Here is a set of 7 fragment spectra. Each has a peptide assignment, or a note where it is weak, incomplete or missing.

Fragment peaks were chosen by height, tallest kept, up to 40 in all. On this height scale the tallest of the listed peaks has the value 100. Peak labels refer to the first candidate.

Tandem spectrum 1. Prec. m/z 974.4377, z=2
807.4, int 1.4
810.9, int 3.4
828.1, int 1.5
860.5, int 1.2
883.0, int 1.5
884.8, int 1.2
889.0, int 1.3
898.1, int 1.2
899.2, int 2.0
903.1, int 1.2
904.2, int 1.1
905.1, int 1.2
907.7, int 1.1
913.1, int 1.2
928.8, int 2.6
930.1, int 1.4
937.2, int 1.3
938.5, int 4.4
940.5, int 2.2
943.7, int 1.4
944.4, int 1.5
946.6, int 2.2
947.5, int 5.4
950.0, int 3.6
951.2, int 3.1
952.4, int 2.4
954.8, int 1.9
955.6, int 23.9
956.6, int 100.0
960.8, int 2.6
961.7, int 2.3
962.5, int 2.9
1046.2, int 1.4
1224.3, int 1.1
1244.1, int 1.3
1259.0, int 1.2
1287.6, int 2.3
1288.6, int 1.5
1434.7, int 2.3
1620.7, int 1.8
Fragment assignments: 1287.6 -> y10 | 1434.7 -> y11 +F | 810.9 -> y12 2+ +W | 1288.6 -> y10 M+1
Putative peptide: DLVWFDDEDFYDQLK (0.90)
PTMs: none
Theoretical neutral mass: 1946.8574 Da

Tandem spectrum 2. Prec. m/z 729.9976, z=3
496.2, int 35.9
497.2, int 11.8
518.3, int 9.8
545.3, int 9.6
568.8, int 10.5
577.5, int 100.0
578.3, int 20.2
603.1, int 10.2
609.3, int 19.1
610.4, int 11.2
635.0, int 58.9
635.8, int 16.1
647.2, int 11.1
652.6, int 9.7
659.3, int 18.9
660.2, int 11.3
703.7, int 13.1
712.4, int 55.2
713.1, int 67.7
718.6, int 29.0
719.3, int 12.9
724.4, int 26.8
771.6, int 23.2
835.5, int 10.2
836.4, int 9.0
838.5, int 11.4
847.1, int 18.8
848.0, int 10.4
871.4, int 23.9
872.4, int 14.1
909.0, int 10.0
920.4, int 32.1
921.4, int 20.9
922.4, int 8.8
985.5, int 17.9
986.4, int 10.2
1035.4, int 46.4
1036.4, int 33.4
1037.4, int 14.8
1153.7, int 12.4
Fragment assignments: 496.2 -> y4 | 609.3 -> y5 +I | 724.4 -> y6 +D | 871.4 -> y7 +F | 985.5 -> y8 +N | 577.5 -> y10 2+ +PA | 635.0 -> y11 2+ +D | 771.6 -> y13 2+ +C(+57.02)I | 835.5 -> y14 2+ +Q | 909.0 -> y15 2+ +M(+15.99) | 647.2 -> b6 | 920.4 -> b8 +C(+57.02)I | 1035.4 -> b9 +D | 518.3 -> b9 2+ | 659.3 -> b12 2+ +PAN | 847.1 -> b15 2+ +FDI | 497.2 -> y4 M+1 | 872.4 -> y7 M+1 | 921.4 -> b8 M+1 | 986.4 -> y8 M+1 | 1036.4 -> b9 M+1
Putative peptide: GQSVM(+15.99)QC(+57.02)IDPANFDIYTGR (0.99)
PTMs: oxidation on M5 and carbamidomethylation on C7
Theoretical neutral mass: 2186.9725 Da

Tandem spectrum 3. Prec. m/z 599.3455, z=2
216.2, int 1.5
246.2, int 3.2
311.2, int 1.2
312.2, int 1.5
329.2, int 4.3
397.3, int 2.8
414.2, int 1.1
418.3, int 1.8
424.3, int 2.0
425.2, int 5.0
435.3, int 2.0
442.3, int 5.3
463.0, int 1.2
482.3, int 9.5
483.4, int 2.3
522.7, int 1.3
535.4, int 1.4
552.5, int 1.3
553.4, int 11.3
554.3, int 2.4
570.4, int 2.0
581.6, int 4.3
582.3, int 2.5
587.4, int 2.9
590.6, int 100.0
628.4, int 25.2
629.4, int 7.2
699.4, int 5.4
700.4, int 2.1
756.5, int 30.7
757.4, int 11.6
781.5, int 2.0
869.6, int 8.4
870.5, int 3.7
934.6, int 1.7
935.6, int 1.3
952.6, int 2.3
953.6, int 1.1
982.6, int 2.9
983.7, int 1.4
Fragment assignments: 246.2 -> y2 +VK | 418.3 -> y4 +GD | 628.4 -> y6 +PL | 699.4 -> y7 +A | 756.5 -> y8 +G | 869.6 -> y9 +L | 435.3 -> y9 2+ | 982.6 -> y10 +L | 216.2 -> b2 +QS | 329.2 -> b3 +L | 442.3 -> b4 +L | 570.4 -> b6 +GA | 952.6 -> b10 | 311.2 -> b3-H2O | 312.2 -> b3-NH3 | 424.3 -> b4-H2O | 425.2 -> b4-NH3 | 482.3 -> b5-NH3 | 553.4 -> b6-NH3 | 590.6 -> precursor-H2O 2+ | 483.4 -> b5-NH3 M+1 | 554.3 -> b6-NH3 M+1 | 629.4 -> y6 M+1 | 700.4 -> y7 M+1 | 757.4 -> y8 M+1 | 870.5 -> y9 M+1 | 953.6 -> b10 M+1 | 983.7 -> y10 M+1
Putative peptide: QSLLGAPLGDVK (0.99)
PTMs: none
Theoretical neutral mass: 1196.6765 Da

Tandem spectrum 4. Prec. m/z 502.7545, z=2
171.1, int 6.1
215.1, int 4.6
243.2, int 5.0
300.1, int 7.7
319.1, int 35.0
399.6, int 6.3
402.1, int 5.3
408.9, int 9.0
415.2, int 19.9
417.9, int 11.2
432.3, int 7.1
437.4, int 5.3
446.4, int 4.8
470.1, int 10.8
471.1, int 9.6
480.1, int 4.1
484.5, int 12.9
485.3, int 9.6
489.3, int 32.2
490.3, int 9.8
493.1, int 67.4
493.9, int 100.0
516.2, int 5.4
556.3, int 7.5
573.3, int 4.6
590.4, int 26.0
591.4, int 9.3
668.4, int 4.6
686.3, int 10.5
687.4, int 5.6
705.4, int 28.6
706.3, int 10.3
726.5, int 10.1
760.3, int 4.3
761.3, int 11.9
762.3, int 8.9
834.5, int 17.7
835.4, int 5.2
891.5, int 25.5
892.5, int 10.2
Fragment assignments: 319.1 -> y3 +GSR | 432.3 -> y4 +L | 489.3 -> y5 +G | 590.4 -> y6 +T | 705.4 -> y7 +D | 834.5 -> y8 +E | 417.9 -> y8 2+ | 891.5 -> y9 +G | 446.4 -> y9 2+ | 171.1 -> b2 +LG | 300.1 -> b3 +E | 415.2 -> b4 +D | 516.2 -> b5 +T | 686.3 -> b7 +GL | 408.9 -> y8-H2O 2+ | 668.4 -> b7-H2O | 493.9 -> precursor-H2O 2+ | 490.3 -> y5 M+1 | 591.4 -> y6 M+1 | 706.3 -> y7 M+1 | 835.4 -> y8 M+1 | 892.5 -> y9 M+1
Putative peptide: LGEDTGLGSR (0.99)
PTMs: none
Theoretical neutral mass: 1003.4934 Da

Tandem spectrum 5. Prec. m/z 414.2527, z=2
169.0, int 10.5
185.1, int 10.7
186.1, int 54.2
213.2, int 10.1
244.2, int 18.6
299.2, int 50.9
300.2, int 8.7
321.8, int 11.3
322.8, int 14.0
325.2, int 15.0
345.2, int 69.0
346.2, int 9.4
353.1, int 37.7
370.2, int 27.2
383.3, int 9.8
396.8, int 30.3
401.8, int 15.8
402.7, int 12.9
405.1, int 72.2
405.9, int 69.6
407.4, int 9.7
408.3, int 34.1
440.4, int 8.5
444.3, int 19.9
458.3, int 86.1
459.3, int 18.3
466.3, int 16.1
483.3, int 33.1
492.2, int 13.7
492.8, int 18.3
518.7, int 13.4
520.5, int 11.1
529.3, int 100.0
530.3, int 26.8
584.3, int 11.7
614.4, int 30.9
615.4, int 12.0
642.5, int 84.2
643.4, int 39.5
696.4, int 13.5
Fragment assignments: 244.2 -> y2 +PK | 345.2 -> y3 +T | 458.3 -> y4 +L | 529.3 -> y5 +A | 642.5 -> y6 +L | 321.8 -> y6 2+ | 186.1 -> b2 +AN | 299.2 -> b3 +L | 370.2 -> b4 +A | 483.3 -> b5 +L | 584.3 -> b6 +T | 169.0 -> b2-NH3 | 466.3 -> b5-NH3 | 405.1 -> precursor-H2O 2+ | 459.3 -> y4 M+1 | 530.3 -> y5 M+1 | 643.4 -> y6 M+1
Putative peptide: ANLALTPK (0.99)
PTMs: none
Theoretical neutral mass: 826.4913 Da

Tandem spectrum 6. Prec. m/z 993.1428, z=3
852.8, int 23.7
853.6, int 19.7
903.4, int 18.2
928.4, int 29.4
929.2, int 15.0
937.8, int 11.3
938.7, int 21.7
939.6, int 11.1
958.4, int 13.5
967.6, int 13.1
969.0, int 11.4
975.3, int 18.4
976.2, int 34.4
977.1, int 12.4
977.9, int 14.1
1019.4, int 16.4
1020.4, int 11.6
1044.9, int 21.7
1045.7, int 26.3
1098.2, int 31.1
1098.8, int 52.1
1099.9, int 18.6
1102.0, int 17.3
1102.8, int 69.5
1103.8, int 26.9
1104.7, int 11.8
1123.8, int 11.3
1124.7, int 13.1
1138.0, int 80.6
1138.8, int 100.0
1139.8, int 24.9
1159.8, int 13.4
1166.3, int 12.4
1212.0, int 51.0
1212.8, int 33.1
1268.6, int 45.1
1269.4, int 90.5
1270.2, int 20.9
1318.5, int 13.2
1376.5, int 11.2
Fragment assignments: 1123.8 -> y10 | 852.8 -> y14 2+ | 937.8 -> y16 2+ +AV | 1102.0 -> y19 2+ +DVD | 1138.0 -> y20 2+ +A | 1268.6 -> y22 2+ +NF | 976.2 -> b17 2+ | 967.6 -> b17-H2O 2+ | 1044.9 -> y18 2+ or b18 2+
Putative peptide: IDDVNFADVDAVFC(+57.02)C(+57.02)LPHATTQEVIK (0.90)
PTMs: carbamidomethylation on C14 and carbamidomethylation on C15
Theoretical neutral mass: 2976.3997 Da

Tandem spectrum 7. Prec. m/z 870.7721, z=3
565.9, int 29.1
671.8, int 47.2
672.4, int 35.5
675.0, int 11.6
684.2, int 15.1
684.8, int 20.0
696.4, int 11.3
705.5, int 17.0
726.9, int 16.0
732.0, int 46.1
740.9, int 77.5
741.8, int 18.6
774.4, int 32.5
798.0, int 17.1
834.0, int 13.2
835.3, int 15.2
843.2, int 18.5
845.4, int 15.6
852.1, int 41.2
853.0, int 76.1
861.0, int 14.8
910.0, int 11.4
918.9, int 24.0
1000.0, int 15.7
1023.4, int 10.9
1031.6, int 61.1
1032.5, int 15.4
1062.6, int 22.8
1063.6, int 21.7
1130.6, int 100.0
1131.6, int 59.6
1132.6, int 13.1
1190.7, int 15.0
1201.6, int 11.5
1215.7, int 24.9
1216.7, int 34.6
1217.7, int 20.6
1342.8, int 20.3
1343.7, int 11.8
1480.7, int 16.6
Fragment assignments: 774.4 -> y8 | 845.4 -> y9 +A | 1130.6 -> y12 +PST | 565.9 -> y12 2+ | 1201.6 -> y13 +A | 1031.6 -> y21 2+ | 1480.7 -> b15 | 740.9 -> b15 2+ | 918.9 -> b19 2+ | 696.4 -> b14-H2O 2+ | 732.0 -> b15-H2O 2+ | 910.0 -> b19-H2O 2+ | 705.5 -> b14 2+ or b8 | 1131.6 -> y12 M+1
Putative peptide: LPGGHSVGC(+57.02)TAVSWAPSTAPGSLVSSK (0.60) or something unlisted (0.40)

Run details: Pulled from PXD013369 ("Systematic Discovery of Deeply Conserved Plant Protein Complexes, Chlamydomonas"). Sampled organism(s): Chlamydomonas reinhardtii. Co-fractionation mass spectrometry (CF-MS) of Chlamydomonas reinhardtii native protein extracts, used to find conserved plant protein complexes. Whole-organism extract of strain UTEX 90 was separated by size exclusion and by ion exchange chromatography. An attempted nuclear extract of the cell-wall-less strain UTEX 2337 was separated by size exclusion. Each fraction was analysed by LC-MS/MS. Enzymatic digestion was performed using trypsin. Fragments were measured at unit resolution, so match them within 0.5 m/z.